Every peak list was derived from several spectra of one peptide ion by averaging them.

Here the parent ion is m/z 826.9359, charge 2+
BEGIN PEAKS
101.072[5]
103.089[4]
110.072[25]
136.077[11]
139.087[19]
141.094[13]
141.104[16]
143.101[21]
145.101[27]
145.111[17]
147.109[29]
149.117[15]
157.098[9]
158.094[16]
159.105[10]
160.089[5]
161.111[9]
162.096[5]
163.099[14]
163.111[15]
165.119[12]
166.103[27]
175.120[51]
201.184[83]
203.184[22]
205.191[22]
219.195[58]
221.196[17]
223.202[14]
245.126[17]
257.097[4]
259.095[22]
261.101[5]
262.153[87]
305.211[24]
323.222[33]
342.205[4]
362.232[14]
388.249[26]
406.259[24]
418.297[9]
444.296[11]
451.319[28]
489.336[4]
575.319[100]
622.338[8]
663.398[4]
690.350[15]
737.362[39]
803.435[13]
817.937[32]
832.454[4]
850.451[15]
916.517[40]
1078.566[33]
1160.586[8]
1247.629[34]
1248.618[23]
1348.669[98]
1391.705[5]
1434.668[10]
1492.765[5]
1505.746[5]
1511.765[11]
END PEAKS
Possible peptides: {"(itraq8)-TSEDLLDLAESR": 0.99}
Mods: an iTRAQ 8-plex tag on the N-terminus | Share of listed intensity explained: 42% | Cleavages seen: 9 of 11 | Species: Escherichia coli
Marked peaks:
y1-NH3 158.094
y1 175.120
y2-NH3 245.126
y2 262.153
tag ion 305.211
int DLL 342.205
b1 406.259
y5 575.319
b3 622.338
y6 690.350
b4 737.362
y7 803.435
p-H2O^2 817.937
b5 850.451
y8 916.517
b7 1078.566
y10 1160.586
y11 1247.629
y11 iso1 1248.618

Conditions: Species of origin: Escherichia coli. The fragments were produced by HCD.